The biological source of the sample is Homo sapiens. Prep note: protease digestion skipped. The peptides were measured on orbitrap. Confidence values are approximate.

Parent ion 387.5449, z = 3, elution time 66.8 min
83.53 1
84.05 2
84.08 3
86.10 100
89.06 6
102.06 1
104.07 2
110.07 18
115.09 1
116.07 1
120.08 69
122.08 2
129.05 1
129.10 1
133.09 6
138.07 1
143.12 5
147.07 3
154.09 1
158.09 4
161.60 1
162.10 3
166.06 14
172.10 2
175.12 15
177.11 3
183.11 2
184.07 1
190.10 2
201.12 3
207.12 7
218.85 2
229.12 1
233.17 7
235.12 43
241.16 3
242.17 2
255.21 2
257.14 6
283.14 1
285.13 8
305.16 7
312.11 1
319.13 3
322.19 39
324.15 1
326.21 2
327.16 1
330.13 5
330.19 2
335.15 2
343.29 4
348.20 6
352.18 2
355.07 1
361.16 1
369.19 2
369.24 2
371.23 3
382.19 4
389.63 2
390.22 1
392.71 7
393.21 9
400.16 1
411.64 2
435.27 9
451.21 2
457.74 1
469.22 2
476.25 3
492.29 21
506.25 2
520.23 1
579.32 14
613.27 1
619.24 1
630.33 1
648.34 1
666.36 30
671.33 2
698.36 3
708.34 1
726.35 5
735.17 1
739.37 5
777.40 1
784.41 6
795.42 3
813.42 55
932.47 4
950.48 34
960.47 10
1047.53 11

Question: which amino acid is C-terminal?
Residue: arginine (R).

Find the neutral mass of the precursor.
The calculation (m/z − 1.00728) × 3 returns 1159.613 Da.

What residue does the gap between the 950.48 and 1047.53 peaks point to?
Gap of 97.05 observed, consistent with residue mass 97.05 for proline (P).

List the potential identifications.
LPHFSSGIFR (high)

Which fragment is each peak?
86.10 (imm L/I) | 110.07 (imm H) | 120.08 (imm F) | 158.09 (y1-NH3) | 161.60 (y2^2) | 175.12 (y1) | 207.12 (internal-PH-CO) | 235.12 (internal-PH) | 257.14 (internal-HF-CO) | 285.13 (internal-HF) | 305.16 (y2-NH3) | 322.19 (y2) | 330.19 (b3-H2O) | 348.20 (b3) | 382.19 (internal-PHF) | 435.27 (y3) | 469.22 (internal-PHFS) | 492.29 (y4) | 579.32 (y5) | 613.27 (internal-PHFSSG) | 648.34 (y6-H2O) | 666.36 (y6) | 698.36 (a7) | 708.34 (b7-H2O) | 726.35 (b7) | 795.42 (y7-H2O) | 813.42 (y7) | 932.47 (y8-H2O) | 950.48 (y8) | 1047.53 (y9)

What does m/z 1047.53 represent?
Identity of m/z 1047.53: y9 - the last 9 residues (PHFSSGIFR), charge 1+.

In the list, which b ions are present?
b3 and b7.

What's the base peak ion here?
The signal at m/z 86.10 is annotated imm L/I: the immonium ion of leucine or isoleucine.